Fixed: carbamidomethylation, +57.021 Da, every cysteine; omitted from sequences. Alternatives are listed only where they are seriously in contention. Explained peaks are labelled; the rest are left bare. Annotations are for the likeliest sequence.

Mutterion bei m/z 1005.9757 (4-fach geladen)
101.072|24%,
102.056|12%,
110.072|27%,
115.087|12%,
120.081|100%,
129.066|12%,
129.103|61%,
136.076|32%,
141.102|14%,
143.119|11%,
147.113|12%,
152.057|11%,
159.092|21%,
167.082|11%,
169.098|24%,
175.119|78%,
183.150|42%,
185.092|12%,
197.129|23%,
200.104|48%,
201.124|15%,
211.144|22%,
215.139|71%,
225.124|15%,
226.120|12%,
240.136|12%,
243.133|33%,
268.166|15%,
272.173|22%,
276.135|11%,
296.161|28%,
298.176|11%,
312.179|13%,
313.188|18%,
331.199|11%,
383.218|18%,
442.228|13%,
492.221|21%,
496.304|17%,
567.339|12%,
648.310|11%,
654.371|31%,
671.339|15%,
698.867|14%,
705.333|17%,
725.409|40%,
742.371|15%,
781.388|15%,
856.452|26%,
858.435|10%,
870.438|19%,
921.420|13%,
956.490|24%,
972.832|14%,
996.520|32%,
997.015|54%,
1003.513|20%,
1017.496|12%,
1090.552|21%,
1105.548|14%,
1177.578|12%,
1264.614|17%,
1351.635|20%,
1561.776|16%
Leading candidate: not identified
Observed mass: 4019.874 Da

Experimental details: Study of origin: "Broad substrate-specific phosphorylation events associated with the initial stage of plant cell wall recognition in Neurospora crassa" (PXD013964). The material is from Neurospora crassa. Sample conditions: strain: FGSC 2489; genotype: wild type; medium: Vogel's salts, pre-grown on 2% sucrose; treatment: D-galacturonic acid + L-rhamnose; dose: 1 mM each; time: 2 minute; extract: IMAC phosphopeptide enrichment. Analysis was carried out on Q Exactive.